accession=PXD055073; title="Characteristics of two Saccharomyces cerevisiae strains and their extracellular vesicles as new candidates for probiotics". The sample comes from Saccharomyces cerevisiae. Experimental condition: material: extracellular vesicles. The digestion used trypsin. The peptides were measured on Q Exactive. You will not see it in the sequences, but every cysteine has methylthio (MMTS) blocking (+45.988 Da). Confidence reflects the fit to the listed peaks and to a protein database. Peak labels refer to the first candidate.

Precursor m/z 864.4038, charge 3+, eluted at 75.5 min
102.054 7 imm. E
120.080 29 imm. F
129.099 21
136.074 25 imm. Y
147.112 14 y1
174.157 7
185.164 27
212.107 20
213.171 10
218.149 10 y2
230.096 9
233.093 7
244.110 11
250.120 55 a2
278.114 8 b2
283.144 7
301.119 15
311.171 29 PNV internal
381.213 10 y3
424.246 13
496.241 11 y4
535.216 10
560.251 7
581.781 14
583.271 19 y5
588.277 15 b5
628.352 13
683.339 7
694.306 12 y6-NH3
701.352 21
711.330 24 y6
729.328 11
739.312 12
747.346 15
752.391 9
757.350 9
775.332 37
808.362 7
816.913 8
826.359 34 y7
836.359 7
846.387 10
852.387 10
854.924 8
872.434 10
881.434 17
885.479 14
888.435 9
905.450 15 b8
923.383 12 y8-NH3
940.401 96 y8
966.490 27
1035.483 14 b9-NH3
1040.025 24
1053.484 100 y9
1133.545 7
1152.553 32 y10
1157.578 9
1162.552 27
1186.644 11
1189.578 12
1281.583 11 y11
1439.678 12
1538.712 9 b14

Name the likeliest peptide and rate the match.
NYPNVLGFFSGNEVINDQSDYAK - 99%

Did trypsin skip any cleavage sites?
No site was missed.

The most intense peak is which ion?
m/z 1053.484 corresponds to y9, i.e. the last 9 residues (INDQSDYAK), charge 1+.

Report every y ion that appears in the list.
y1, y2, y3, y4, y5, y6, y7, y8, y9, y10 and y11.

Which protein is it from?
Probable 1,3-beta-glucanosyltransferase GAS3 (GAS3, Q03655), residues 157 to 179.